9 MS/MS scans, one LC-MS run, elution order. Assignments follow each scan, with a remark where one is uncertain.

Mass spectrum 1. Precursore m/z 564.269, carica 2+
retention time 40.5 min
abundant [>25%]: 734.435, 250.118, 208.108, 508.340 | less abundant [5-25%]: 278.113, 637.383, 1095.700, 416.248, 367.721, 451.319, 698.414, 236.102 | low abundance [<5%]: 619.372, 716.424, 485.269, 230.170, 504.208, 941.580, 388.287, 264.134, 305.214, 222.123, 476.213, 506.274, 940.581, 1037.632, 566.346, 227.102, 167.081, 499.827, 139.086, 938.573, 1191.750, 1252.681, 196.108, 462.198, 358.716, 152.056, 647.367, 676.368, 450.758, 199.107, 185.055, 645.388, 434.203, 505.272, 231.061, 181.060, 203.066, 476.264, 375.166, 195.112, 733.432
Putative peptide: [+42.0106]-SS[+79.9663]PPEGK[+304.2071]
How sure: 98%
Chemical formula: C39[13C]7H76N9[15N]2O19P
Calculated mass: 1126.5232 Da
Share of listed intensity explained: 46%
From protein: Death-associated protein 1 (Dap, Q91XC8)
Matched peaks: 195.11 -> internal PP; 199.11 -> internal PE-CO; 227.10 -> internal PE; 305.21 -> cleaved tag; 358.72 -> y4-H2O^2; 367.72 -> y4^2; 416.25 -> y5^2; 450.76 -> y6-H3PO4^2; 451.32 -> y1; 508.34 -> y2; 619.37 -> y3-H2O; 637.38 -> y3; 716.42 -> y4-H2O; 734.44 -> y4

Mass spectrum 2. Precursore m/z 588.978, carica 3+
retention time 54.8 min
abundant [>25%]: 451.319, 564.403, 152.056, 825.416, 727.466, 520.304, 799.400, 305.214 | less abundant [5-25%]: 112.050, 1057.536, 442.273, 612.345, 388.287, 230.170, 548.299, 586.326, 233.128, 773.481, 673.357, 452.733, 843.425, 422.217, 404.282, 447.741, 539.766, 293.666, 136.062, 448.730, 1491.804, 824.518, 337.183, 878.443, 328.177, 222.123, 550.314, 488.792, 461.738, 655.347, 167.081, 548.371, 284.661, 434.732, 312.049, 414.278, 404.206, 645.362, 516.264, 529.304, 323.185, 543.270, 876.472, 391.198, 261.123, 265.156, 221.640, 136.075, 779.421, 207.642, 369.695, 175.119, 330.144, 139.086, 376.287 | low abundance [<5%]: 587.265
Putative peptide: [+304.2071]-HSGSTS[+79.9663]PYLK[+304.2071]
How sure: 85%
Lower-ranked matches: [+304.2071]-HSGST[+79.9663]SPYLK[+304.2071] - 15%
Chemical formula: C63[13C]14H124N15[15N]4O25P
Calculated mass: 1763.9104 Da
Share of listed intensity explained: 43%
From protein: Serine/arginine repetitive matrix protein 2 (Srrm2, Q8BTI8)
Matched peaks for the leading candidate: 136.08 -> Imm-Y; 221.64 -> b1^2; 265.16 -> b2^2; 284.66 -> b3-H2O^2; 293.67 -> b3^2; 305.21 -> cleaved tag; 328.18 -> b4-H2O^2; 337.18 -> b4^2; 414.28 -> a1; 422.22 -> b6-H3PO4^2; 442.27 -> b1; 451.32 -> y1; 529.30 -> b2; 564.40 -> y2; 586.33 -> b3; 645.36 -> a4; 655.35 -> b4-H2O; 673.36 -> b4; 727.47 -> y3; 824.52 -> y4; 843.43 -> b6-H3PO4

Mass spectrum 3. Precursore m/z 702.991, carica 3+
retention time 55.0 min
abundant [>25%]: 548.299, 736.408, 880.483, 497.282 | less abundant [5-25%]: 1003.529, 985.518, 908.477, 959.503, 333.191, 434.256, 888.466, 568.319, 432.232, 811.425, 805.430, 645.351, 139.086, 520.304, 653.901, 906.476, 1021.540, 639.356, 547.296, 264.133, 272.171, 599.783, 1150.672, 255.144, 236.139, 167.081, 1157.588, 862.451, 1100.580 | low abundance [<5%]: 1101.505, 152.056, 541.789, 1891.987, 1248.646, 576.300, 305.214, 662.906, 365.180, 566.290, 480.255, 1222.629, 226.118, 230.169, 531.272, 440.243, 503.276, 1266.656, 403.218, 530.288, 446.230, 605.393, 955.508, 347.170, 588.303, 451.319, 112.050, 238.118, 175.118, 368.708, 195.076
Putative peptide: [+304.2071]-ENPPS[+79.9663]PPTS[+79.9663]PAAPQPR
How sure: 98%
Chemical formula: C79[13C]7H138N22[15N]2O33P2
Calculated mass: 2105.9509 Da
Share of listed intensity explained: 58%
From protein: Swi5-dependent recombination DNA repair protein 1 homolog (Sfr1, Q8BP27)
Matched peaks: 175.12 -> y1; 226.12 -> internal PQ; 255.14 -> y2-NH3; 272.17 -> y2; 305.21 -> cleaved tag; 368.71 -> y7^2; 403.22 -> y8-H3PO4^2; 434.26 -> b1; 480.26 -> y4-NH3; 497.28 -> y4; 520.30 -> a2; 530.29 -> b2-H2O; 531.27 -> b2-NH3; 548.30 -> b2; 568.32 -> y5; 599.78 -> y11^2; 639.36 -> y6; 645.35 -> b3; 736.41 -> y7; 805.43 -> y8-H3PO4; 811.43 -> b5-H3PO4; 906.48 -> y9-H3PO4; 908.48 -> b6-H3PO4; 1003.53 -> y10-H3PO4; 1100.58 -> y11-H3PO4; 1101.51 -> y10

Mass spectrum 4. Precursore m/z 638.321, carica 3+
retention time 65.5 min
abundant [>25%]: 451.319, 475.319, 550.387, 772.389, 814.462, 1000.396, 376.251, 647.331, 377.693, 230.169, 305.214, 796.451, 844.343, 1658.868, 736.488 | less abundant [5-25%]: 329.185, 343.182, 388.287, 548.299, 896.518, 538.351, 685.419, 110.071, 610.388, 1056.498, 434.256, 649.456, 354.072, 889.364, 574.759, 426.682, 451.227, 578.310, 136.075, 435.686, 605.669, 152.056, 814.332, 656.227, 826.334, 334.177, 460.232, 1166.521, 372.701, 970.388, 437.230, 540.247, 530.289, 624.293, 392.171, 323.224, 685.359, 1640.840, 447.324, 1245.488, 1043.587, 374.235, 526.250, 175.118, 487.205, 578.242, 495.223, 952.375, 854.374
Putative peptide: [+304.2071]-S[+79.9663]SSHSFC[+57.0215]SVVK[+304.2071]
How sure: 60%
Lower-ranked matches: [+304.2071]-SS[+79.9663]SHSFC[+57.0215]SVVK[+304.2071] - 20%; [+304.2071]-SSS[+79.9663]HSFC[+57.0215]SVVK[+304.2071] - 20%
From protein: Swi5-dependent recombination DNA repair protein 1 homolog (Sfr1, Q8BP27)
Matched peaks for the leading candidate: 110.07 -> Imm-H; 305.21 -> cleaved tag; 343.18 -> b4-H3PO4^2; 392.17 -> b4^2; 426.68 -> b5-H2O^2; 435.69 -> b5^2; 451.32 -> y1; 460.23 -> b6-H3PO4^2; 540.25 -> b7-H3PO4^2; 548.30 -> b3-H3PO4; 550.39 -> y2; 649.46 -> y3; 685.36 -> b4-H3PO4; 736.49 -> y4; 772.39 -> b5-H3PO4; 896.52 -> y5; 1043.59 -> y6; 1166.52 -> b8-H3PO4

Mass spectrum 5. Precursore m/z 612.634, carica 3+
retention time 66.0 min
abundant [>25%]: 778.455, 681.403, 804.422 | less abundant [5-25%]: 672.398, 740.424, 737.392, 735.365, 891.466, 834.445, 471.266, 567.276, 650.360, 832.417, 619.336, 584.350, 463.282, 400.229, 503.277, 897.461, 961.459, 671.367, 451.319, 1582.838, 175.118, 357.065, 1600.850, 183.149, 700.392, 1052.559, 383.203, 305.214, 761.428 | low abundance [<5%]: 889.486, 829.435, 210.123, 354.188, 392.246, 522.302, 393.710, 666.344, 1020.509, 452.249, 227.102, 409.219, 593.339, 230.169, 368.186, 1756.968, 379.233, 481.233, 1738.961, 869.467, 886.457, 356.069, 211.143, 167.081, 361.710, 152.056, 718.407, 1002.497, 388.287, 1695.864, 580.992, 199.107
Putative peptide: [+304.2071]-SAS[+79.9663]SVEGPSGALYAR
How sure: 50%
Lower-ranked matches: [+304.2071]-SASS[+79.9663]VEGPSGALYAR - 45%
From protein: Scavenger receptor class F member 2 (Scarf2, P59222)
Matched peaks for the leading candidate: 175.12 -> y1; 305.21 -> cleaved tag; 392.25 -> b1; 409.22 -> y3; 463.28 -> b2; 522.30 -> y4; 593.34 -> y5; 619.34 -> b4-H3PO4; 650.36 -> y6; 718.41 -> b5-H3PO4; 737.39 -> y7; 834.45 -> y8; 891.47 -> y9; 1002.50 -> y10-H2O; 1020.51 -> y10

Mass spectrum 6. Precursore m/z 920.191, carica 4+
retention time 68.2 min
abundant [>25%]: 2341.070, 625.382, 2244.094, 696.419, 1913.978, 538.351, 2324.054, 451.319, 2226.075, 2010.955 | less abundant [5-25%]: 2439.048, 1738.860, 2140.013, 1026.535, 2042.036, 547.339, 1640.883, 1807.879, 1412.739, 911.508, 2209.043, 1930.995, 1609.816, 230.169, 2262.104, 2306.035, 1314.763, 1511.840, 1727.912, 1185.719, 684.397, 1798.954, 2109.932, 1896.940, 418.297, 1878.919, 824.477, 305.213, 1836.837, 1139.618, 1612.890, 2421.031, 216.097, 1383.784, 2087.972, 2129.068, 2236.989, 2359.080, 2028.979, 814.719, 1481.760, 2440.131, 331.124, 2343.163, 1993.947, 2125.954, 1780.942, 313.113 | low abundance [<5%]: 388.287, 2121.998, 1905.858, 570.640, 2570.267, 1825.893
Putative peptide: [+304.2071]-LEHS[+79.9663]K[+304.2071]ES[+79.9663]QESADQSDVIDSQASSK[+304.2071]
How sure: 98%
Chemical formula: C128[13C]21H246N34[15N]6O62P2
Calculated mass: 3676.7328 Da
Share of listed intensity explained: 44%
From protein: Osteopontin (Spp1, P10923)
Matched peaks: 216.10 -> internal QS; 305.21 -> cleaved tag; 313.11 -> internal DQS-H2O; 331.12 -> internal DQS; 418.30 -> b1; 451.32 -> y1; 538.35 -> y2; 547.34 -> b2; 625.38 -> y3; 684.40 -> b3; 696.42 -> y4; 824.48 -> y5; 911.51 -> y6; 1026.54 -> y7; 1139.62 -> y8; 1185.72 -> b5-H3PO4; 1314.76 -> b6-H3PO4; 1412.74 -> b6; 1481.76 -> b7-H3PO4; 1609.82 -> b8-H3PO4; 1738.86 -> b9-H3PO4; 1825.89 -> b10-H3PO4; 1836.84 -> b9; 1896.94 -> b11-H3PO4; 1905.86 -> b10-H2O; 2109.93 -> b12; 2140.01 -> b13-H3PO4

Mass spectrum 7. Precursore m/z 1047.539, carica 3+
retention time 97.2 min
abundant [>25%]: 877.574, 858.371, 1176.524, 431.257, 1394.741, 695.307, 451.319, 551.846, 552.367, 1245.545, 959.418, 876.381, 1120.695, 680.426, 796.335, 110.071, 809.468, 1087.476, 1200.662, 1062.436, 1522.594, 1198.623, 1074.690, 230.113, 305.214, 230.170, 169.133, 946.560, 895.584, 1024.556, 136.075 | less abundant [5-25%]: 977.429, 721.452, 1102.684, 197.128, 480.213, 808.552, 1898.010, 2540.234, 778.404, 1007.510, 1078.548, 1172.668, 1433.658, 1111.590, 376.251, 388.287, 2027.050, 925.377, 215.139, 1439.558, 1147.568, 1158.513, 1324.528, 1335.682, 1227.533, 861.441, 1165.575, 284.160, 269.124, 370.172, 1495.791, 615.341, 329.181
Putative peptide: [+304.2071]-GS[+79.9663]PSYTQASLGVLTPVSSSQEQTK[+304.2071]
How sure: 99%
Chemical formula: C120[13C]14H221N30[15N]4O49P
Calculated mass: 3139.5935 Da
Share of listed intensity explained: 59%
From protein: Zinc finger transcription factor Trps1 (Trps1, V9GX74)
Matched peaks: 136.08 -> Imm-Y; 169.13 -> internal PV-CO; 197.13 -> internal PV; 215.14 -> internal LT; 230.11 -> internal TQ; 284.16 -> internal PVS; 305.21 -> cleaved tag; 329.18 -> internal ASLG; 431.26 -> b2-H3PO4; 451.32 -> y1; 552.37 -> y2; 615.34 -> b4-H3PO4; 680.43 -> y3; 695.31 -> b4-H2O; 778.40 -> b5-H3PO4; 809.47 -> y4; 858.37 -> b5-H2O; 876.38 -> b5; 959.42 -> b6-H2O; 977.43 -> b6; 1007.51 -> b7-H3PO4; 1024.56 -> y6; 1078.55 -> b8-H3PO4; 1087.48 -> b7-H2O; 1111.59 -> y7; 1158.51 -> b8-H2O; 1165.58 -> b9-H3PO4; 1176.52 -> b8; 1198.62 -> y8; 1245.55 -> b9-H2O; 1335.68 -> b11-H3PO4; 1394.74 -> y10; 1433.66 -> b11; 1495.79 -> y11

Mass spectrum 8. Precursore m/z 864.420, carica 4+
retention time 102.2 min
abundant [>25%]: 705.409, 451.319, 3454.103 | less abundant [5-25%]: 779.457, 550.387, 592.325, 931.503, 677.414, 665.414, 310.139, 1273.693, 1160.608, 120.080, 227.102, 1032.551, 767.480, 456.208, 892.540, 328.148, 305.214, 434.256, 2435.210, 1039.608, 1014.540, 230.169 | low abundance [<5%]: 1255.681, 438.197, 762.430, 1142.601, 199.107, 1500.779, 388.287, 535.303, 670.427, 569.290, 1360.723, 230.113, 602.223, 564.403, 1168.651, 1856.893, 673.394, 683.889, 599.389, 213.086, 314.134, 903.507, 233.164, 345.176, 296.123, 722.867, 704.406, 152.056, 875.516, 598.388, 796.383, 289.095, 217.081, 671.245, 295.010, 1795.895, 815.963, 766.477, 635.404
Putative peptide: [+304.2071]-ETGLPETQLSGT[+79.9663]PDTC[+57.0215]QSEFLNDVK[+304.2071]
How sure: 90%
Lower-ranked matches: [+304.2071]-ETGLPETQLS[+79.9663]GTPDTC[+57.0215]QSEFLNDVK[+304.2071] - 5%
Chemical formula: C132[13C]14H235N32[15N]4O55PS
Calculated mass: 3453.6508 Da
Share of listed intensity explained: 78%
From protein: Protein prune homolog 2 (Prune2, Q52KR3)
Matched peaks for the leading candidate: 120.08 -> Imm-F; 199.11 -> internal PE-CO; 213.09 -> internal PD; 217.08 -> internal DT; 227.10 -> internal PE; 230.11 -> internal TQ; 289.10 -> internal C[+57.0215]Q; 296.12 -> internal PDT-H2O; 305.21 -> cleaved tag; 310.14 -> internal PET-H2O; 314.13 -> internal PDT; 328.15 -> internal PET; 434.26 -> b1; 451.32 -> y1; 456.21 -> internal PETQ; 535.30 -> b2; 550.39 -> y2; 569.29 -> internal PETQL; 592.33 -> b3; 602.22 -> internal PDTC[+57.0215]Q; 665.41 -> y3; 677.41 -> a4; 705.41 -> b4; 762.43 -> y4-NH3; 779.46 -> y4; 875.52 -> y5-NH3; 892.54 -> y5; 903.51 -> a6; 931.50 -> b6; 1014.54 -> b7-H2O; 1032.55 -> b7; 1039.61 -> y6; 1142.60 -> b8-H2O; 1160.61 -> b8; 1168.65 -> y7; 1255.68 -> y8; 1273.69 -> b9; 1360.72 -> b10; 1500.78 -> b12-H3PO4; 1856.89 -> y13

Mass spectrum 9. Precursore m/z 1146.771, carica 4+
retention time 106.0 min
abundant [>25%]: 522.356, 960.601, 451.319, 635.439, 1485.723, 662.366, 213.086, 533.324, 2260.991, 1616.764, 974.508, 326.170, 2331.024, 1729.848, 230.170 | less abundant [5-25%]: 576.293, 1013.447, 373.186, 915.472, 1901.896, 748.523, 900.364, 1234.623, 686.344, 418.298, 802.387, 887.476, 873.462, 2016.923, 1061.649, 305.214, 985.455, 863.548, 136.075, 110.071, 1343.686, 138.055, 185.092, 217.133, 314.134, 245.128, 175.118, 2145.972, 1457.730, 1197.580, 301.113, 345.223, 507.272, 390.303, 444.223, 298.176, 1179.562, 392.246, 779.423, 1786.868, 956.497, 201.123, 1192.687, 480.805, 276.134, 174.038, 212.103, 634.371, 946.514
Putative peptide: [+304.2071]-IDEPNTPYHNMIGDDEDAYS[+79.9663]DSEGNEVMTPDILAK[+304.2071]
How sure: 50%
Lower-ranked matches: [+304.2071]-IDEPNTPYHNMIGDDEDAYSDS[+79.9663]EGNEVMTPDILAK[+304.2071] - 45%
Matched peaks for the leading candidate: 110.07 -> Imm-H; 136.08 -> Imm-Y; 185.09 -> internal PD-CO; 212.10 -> internal PN; 213.09 -> internal PD; 301.11 -> internal EGN; 305.21 -> cleaved tag; 314.13 -> internal TPD; 326.17 -> internal PDI; 390.30 -> a1; 418.30 -> b1; 451.32 -> y1; 480.81 -> y6^2; 522.36 -> y2; 533.32 -> b2; 634.37 -> a3; 635.44 -> y3; 662.37 -> b3; 686.34 -> b9^2; 748.52 -> y4; 863.55 -> y5; 873.46 -> b5; 946.51 -> a6; 956.50 -> b6-H2O; 960.60 -> y6; 974.51 -> b6; 1061.65 -> y7; 1192.69 -> y8; 1234.62 -> b8; 1457.73 -> a10; 1485.72 -> b10; 1616.76 -> b11; 1729.85 -> b12; 1786.87 -> b13; 1901.90 -> b14; 2016.92 -> b15; 2145.97 -> b16; 2260.99 -> b17

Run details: The specimen is from Mus musculus. Sample details: material: chondrocytes; extract: phosphopeptide enriched (Fe-NTA); fraction: 01. The peptides come from proteins digested with trypsin. What were the spectra measured on? Orbitrap Fusion Lumos.